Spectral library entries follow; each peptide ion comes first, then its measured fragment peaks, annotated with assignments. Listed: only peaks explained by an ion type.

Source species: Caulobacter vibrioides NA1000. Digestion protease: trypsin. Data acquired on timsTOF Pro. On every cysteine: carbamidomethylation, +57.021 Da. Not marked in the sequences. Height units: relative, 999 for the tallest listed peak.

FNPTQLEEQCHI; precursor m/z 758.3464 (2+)
234.124|20 = a2
262.118|59 = b2
269.161|28 = y2
309.156|12 = int. PTQ-H2O
327.166|14 = int. PTQ
429.190|61 = y3
440.252|34 = int. PTQL
456.191|12 = y7-NH3^2
460.223|32 = b4
528.744|16 = y8^2
529.244|19 = y8^2+i
540.215|30 = y4-NH3
557.242|22 = y4
569.293|14 = int. PTQLE
570.270|39 = b5-H2O
571.251|40 = b5-NH3
579.265|11 = y9^2
588.281|17 = b5
675.806|17 = y11-H2O^2
686.288|66 = y5
798.316|17 = y6-NH3
815.331|178 = y6
910.409|20 = y7-H2O
928.419|220 = y7
1056.480|34 = y8
1157.529|31 = y9
1236.562|175 = y10-H2O
1254.578|999 = y10
Match confidence: 0.99

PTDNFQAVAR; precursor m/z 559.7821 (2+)
246.159|20 = y2
296.127|29 = b3-H2O
314.133|27 = b3
411.149|20 = b4-NH3
416.263|106 = y4
428.171|31 = b4
527.289|23 = y5-NH3
544.319|277 = y5
547.250|35 = a5
575.248|58 = b5
686.274|43 = b6-NH3
691.390|87 = y6
788.403|29 = y7-NH3
805.423|81 = y7
903.426|43 = y8-NH3
920.459|291 = y8
1021.506|359 = y9
1118.562|999 = precursor
Match confidence: 0.99

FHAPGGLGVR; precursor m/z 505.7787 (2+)
257.138|108 = a2
274.188|11 = y2
285.133|448 = b2
328.197|18 = y7^2
356.170|282 = b3
363.717|11 = y8^2
382.209|45 = int. PGGLG
427.261|16 = y4-NH3
541.310|14 = y6-NH3
558.336|110 = y6
638.361|27 = y7-NH3
655.388|999 = y7
709.399|23 = y8-NH3
726.425|706 = y8
863.485|94 = y9
1010.554|211 = precursor
Match confidence: 0.99

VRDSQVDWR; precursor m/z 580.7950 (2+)
344.168|12 = y2-NH3
361.198|355 = y2
371.206|21 = b3
441.212|12 = b4-NH3
571.792|10 = precursor-H2O^2
586.294|16 = b5
800.387|262 = b7
905.414|23 = y7
1160.582|999 = precursor
Match confidence: 0.98